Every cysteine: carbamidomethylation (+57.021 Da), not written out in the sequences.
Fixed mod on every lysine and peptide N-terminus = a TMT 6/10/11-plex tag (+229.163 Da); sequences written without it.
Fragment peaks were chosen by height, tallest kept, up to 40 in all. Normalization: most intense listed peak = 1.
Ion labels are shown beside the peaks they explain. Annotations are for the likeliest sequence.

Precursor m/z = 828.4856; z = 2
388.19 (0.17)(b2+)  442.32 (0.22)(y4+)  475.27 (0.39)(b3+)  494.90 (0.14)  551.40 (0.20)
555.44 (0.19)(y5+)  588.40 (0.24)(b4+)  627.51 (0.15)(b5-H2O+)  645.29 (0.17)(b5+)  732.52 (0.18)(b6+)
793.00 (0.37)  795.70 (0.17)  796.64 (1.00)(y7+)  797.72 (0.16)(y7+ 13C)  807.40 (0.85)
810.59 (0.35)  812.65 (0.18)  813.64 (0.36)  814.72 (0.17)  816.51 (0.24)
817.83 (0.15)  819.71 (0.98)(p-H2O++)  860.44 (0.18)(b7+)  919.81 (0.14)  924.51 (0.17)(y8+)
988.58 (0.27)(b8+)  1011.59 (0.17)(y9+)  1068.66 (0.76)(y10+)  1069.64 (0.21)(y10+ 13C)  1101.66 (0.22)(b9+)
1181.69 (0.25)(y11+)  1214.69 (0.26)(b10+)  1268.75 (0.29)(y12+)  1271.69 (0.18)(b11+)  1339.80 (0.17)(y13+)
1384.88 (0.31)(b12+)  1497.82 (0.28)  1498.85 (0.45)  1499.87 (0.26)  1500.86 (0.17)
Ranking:
- SASLGSQQLLGLPR 99%
Chemical formula: C69[13C]4H127N20[15N]O22
Calculated monoisotopic mass: 1654.9569 Da
Precursor mass error: -0.2 ppm
Backbone bonds with an ion: 12 of 13
Source protein: Netrin receptor UNC5B (UNC5B, Q8IZJ1)
Order not shown by the fragments: P13-R14

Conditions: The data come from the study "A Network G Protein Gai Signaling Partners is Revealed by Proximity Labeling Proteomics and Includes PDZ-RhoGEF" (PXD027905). Organism(s): Homo sapiens. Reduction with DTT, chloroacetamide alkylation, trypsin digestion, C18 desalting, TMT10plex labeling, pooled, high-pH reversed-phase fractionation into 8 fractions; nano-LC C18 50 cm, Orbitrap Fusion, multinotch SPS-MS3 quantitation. The sample was digested using trypsin. Acquisition details: instrument Orbitrap Fusion, fragmentation CID. Fragment m/z values are accurate only to about 0.5.